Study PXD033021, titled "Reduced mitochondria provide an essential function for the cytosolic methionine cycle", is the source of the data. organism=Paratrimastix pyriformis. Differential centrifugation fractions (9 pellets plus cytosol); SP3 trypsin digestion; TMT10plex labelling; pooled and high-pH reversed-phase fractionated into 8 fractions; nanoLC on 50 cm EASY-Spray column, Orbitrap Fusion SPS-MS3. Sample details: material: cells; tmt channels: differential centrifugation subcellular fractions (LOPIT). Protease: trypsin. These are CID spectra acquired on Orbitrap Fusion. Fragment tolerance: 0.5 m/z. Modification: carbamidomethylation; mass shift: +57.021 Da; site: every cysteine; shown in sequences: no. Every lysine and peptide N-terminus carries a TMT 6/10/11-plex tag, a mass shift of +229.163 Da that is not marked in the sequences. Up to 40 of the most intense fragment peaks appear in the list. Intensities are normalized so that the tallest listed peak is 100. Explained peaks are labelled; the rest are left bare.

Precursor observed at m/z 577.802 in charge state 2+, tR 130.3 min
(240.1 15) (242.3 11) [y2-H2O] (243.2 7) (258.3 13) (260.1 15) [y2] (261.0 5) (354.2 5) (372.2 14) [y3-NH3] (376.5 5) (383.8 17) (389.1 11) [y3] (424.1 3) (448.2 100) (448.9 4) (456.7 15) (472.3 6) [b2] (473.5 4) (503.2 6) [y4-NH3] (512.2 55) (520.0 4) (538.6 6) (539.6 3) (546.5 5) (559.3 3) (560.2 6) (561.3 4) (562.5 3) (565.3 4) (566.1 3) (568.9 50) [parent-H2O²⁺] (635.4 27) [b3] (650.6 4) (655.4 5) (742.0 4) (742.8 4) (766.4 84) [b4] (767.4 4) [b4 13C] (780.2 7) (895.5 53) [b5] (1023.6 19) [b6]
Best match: LEYMEQL (high, 99%)
Modified residues: only the fixed ones | Chemical formula: C49[13C]4H84N9[15N]O16S | Calculated monoisotopic mass: 1153.5892 Da | Matched intensity: 49% | Backbone bonds with an ion: 5 of 6 | From protein: FERM domain-containing protein (PAPYR_3103, A0ABQ8UT07) | Position in protein: 188-194 | Specificity: one end was not made by the enzyme | Order not fixed by the main ion series: L1-E2